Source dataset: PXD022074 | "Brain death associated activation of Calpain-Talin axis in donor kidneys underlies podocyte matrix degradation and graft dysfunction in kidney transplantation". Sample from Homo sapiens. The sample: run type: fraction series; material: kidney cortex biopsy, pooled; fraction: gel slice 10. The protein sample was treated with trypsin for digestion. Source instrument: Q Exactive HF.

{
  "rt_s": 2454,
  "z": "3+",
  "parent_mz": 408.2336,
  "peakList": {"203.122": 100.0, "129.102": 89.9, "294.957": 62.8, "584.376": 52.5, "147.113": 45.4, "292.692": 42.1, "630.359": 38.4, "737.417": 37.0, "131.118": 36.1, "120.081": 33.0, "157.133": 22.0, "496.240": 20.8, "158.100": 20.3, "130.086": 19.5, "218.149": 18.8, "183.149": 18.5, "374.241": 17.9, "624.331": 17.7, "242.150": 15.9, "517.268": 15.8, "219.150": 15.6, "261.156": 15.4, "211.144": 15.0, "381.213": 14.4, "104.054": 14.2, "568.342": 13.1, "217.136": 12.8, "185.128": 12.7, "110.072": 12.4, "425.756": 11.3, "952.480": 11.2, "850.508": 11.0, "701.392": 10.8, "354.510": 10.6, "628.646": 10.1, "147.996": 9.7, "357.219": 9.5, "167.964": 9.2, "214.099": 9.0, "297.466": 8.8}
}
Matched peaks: 147.113 y1; 218.149 y2; 381.213 y3; 496.240 y4; 624.331 y5; 737.417 y6; 850.508 y7; 425.756 y7^2; 242.150 b2; 129.102 y1-H2O; 130.086 y1-NH3; 104.054 imm(M)
Putative peptide: LQMILKDYAK
Estimated confidence: very high
Chemical formula: C56H95N13O15S; Calculated monoisotopic mass: 1221.6791 Da; Bonds covered: 8 of 9; Taxon: Homo sapiens; Measured neutral mass: 1221.679 Da; Order taken from the database: L1-Q2